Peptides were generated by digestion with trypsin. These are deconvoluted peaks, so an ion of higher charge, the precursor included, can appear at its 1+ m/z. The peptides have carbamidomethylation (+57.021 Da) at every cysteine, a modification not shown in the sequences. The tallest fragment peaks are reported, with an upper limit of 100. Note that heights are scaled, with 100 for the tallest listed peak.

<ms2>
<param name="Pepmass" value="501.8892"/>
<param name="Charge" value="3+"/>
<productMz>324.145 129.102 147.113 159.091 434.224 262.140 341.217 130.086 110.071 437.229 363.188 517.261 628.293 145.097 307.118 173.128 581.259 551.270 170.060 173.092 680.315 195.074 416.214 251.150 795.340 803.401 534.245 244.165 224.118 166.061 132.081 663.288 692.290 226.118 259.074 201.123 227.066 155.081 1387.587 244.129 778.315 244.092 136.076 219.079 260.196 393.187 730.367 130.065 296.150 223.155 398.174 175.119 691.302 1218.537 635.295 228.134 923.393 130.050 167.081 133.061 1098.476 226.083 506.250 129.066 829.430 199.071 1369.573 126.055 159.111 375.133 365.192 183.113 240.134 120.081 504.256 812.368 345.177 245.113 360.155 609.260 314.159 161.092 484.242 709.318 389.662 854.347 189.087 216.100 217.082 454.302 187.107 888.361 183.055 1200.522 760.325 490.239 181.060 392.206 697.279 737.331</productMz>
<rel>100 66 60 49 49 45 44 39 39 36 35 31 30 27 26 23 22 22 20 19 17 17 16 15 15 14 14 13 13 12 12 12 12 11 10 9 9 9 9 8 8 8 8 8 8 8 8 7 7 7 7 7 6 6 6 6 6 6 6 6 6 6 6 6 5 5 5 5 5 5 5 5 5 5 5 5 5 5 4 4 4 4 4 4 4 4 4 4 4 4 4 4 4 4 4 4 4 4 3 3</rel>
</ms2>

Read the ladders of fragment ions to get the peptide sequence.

The precursor is at m/z 501.8892, its charge is 3+, and its neutral mass is 1502.646 Da.

In the y series, reading runs from the C-terminus and begins at water plus a proton (19.018):
y1 147.113: +128.095 = K
y2 262.140: +115.027 = D
y3 363.188: +101.048 = T
y4 434.224: +71.036 = A
y5 581.259: +147.035 = M(+15.99)
y6 709.318: +128.059 = Q
Last y -> MH+ (whole peptide): 794.34 = a stretch that the mass alone does not identify

b series read N-terminus first; origin at a proton (1.007):
b2 324.145: +323.138 = a gap (could be H + W, in either order)
b3 437.229: +113.084 = L/I
b4 551.270: +114.041 = N
b5 680.315: +129.045 = E
b6 795.340: +115.025 = D
b7 923.393: +128.053 = Q

Together the steps give <gap 323.138>LNEDQM[+15.9949]ATDK, with each open stretch written as its mass. Any L could be I.

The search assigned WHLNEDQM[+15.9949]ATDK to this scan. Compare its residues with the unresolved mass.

The gap of 323.138 is WH, calculated 323.138.
Whole peptide: calculated 1502.646 Da, measured 1502.646.

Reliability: almost certain
Fragment matches:
imm H	110.071
y1-H2O	129.102
y1-NH3	130.086
y1	147.113
imm W	159.091
y3-H2O++	173.092
internal TD-CO	189.087
internal TD-H2O	199.071
internal NE-CO	216.100
internal TD	217.082
internal M[+15.9949]A	219.079
internal HL-CO	223.155
internal NE-H2O	226.083
internal LN	228.134
internal NE	244.092
y2-H2O	244.129
y2-NH3	245.113
internal HL	251.150
y2	262.140
a2	296.150
b2	324.145
y3-H2O	345.177
y3	363.188
internal HLN	365.192
b6-NH3++	389.662
b6++	398.174
y4-H2O	416.214
y4	434.224
b3	437.229
y5-CH4SO	517.261
b4-NH3	534.245
b4	551.270
y5	581.259
b5-NH3	663.288
b5	680.315
y6-H2O	691.302
y6-NH3	692.290
y6	709.318
b6-NH3	778.315
b6	795.340
b7	923.393